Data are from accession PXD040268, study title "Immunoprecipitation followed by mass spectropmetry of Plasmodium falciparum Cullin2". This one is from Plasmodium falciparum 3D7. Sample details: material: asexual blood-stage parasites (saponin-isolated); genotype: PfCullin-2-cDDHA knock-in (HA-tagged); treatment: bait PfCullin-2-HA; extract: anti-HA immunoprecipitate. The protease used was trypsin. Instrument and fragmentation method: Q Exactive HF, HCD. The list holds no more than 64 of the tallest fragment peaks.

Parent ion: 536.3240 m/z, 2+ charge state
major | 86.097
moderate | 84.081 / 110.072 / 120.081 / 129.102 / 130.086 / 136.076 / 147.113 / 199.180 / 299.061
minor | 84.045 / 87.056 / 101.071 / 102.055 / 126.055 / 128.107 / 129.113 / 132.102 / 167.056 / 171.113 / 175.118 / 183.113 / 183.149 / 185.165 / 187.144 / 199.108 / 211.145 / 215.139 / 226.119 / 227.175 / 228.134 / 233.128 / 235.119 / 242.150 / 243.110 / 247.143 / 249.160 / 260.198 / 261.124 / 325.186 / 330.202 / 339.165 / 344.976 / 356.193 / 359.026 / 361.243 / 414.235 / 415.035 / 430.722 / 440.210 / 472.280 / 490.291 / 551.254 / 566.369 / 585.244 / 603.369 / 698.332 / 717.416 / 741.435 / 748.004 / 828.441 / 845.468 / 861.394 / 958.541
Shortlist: {"ILQNLETIK": "99%"}
Mods: none
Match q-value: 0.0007
Protein: Importin alpha re-exporter, putative (PF3D7_0932800, Q8I2I8)
Taxon: Plasmodium falciparum
Observed mass: 1070.633 Da
Order not shown by the fragments: none
Matched peaks:
- 147.113: y1
- 260.198: y2
- 361.243: y3
- 490.291: y4
- 603.369: y5
- 717.416: y6
- 845.468: y7
- 958.541: y8
- 227.175: b2
- 129.102: y1-H2O
- 130.086: y1-NH3
- 472.280: y4-H2O
- 828.441: y7-NH3
- 414.235: y7-H2O++
- 199.180: a2
- 187.144: TI-CO internal
- 215.139: TI internal
- 228.134: NL internal
- 242.150: LQ internal
- 243.110: QN internal
- 356.193: LQN internal
- 84.045: imm. E-H2O
- 84.081: imm. K-NH3
- 86.097: imm. L/I
- 87.056: imm. N
- 101.071: imm. Q
- 102.055: imm. E